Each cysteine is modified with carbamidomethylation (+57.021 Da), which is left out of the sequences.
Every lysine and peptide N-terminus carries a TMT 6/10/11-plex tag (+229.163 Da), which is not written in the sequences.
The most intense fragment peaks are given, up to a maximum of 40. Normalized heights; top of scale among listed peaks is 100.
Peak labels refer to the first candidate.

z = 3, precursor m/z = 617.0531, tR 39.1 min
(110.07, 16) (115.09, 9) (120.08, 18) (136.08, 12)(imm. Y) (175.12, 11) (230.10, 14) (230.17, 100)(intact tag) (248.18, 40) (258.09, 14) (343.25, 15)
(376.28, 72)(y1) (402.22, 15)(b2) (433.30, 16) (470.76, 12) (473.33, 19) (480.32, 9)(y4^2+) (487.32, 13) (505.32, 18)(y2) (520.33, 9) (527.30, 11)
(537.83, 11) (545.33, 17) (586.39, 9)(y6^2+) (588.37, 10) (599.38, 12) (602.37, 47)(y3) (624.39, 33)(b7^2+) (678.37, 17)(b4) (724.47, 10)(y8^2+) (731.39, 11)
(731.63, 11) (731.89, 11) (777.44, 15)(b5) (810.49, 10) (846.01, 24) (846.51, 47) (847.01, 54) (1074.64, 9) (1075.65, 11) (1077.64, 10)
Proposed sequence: GDYLVLKPEK - 99%
Modified residues: only the fixed ones
Formula: C78[13C]12H148N15[15N]3O22
Monoisotopic mass: 1848.1329 Da
Mass error: +2.5 ppm
Intensity explained: 43%
Bonds covered: 7 of 9
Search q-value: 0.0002
Protein: L-2-hydroxyglutarate dehydrogenase, mitochondrial (L2hgdh, D3ZVS2)
Order not shown by the fragments: G1-D2, Y3-L4

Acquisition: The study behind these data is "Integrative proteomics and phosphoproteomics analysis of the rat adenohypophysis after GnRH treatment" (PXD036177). Organism(s): Rattus norvegicus. Experimental condition: material: adenohypophysis; multiplexed conditions: negative control and GnRH (gonadorelin) treated. Proteins were subjected to digestion with trypsin. Instrument: Q Exactive HF; fragmentation: HCD.